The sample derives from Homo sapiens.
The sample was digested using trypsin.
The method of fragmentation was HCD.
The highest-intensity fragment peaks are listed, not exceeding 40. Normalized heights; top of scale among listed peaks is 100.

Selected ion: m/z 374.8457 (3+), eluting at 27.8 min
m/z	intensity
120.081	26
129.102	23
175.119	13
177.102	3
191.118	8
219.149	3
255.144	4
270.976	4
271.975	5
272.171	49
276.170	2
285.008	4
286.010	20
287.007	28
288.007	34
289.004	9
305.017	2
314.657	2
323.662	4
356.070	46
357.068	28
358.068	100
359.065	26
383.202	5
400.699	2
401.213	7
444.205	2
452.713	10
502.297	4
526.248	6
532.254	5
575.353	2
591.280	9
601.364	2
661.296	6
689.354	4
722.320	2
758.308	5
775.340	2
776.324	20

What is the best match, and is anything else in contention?
AFKDEMQ(+0.98)PR
How sure: almost certain

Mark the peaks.
272.171 → y2
120.081 → immonium F
776.324 → y6
175.119 → y1
452.713 → y7++
591.280 → b5
191.118 → a2
401.213 → y3
526.248 → y8++
661.296 → y5
383.202 → y3-H2O
532.254 → y4
758.308 → y6-H2O
255.144 → y2-NH3
722.320 → b6

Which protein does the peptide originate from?
Proto-oncogene Mas (MAS1, P04201), residues 302 to 310.

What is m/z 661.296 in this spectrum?
The signal at m/z 661.296 corresponds to y5, namely the last 5 residues (EMQPR), charge 1+.

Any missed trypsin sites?
Missed after K3; count 1.

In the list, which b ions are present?
b5 and b6.